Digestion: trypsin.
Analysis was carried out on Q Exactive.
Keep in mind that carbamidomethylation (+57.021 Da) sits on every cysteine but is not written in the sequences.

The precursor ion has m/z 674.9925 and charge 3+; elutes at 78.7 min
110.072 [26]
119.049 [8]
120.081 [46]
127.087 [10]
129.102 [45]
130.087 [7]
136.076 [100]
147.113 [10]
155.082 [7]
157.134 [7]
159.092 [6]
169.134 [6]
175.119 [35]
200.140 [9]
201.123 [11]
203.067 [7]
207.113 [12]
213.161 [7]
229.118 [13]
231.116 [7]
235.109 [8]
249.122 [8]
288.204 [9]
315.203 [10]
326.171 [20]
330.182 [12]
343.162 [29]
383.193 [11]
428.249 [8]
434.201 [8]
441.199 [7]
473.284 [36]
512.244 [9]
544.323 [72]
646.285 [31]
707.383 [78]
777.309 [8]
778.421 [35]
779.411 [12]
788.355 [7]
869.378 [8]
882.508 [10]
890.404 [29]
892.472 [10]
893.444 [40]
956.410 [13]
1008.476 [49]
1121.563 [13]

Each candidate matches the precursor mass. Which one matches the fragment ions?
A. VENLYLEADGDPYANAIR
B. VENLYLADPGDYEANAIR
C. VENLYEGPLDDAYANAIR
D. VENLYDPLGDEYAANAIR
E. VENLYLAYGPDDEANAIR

The answer is VENLYEGPLDDAYANAIR, option C. Matches among the b and y ions: 7 for A, 7 for B, 11 for C, 7 for D and 6 for E.

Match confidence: strong
Marked peaks: internal GP-CO = 127.087, immonium Y = 136.076, internal GP = 155.082, y1 = 175.119, a2 = 201.123, internal AY-CO = 207.113, b2 = 229.118, internal AY = 235.109, y2 = 288.204, internal PLD = 326.171, b3 = 343.162, internal GPLD = 383.193, internal PLDD = 441.199, y4 = 473.284, y5 = 544.323, y6 = 707.383, y7 = 778.421, b7-NH3 = 788.355, y8 = 893.444, y9 = 1008.476, y10 = 1121.563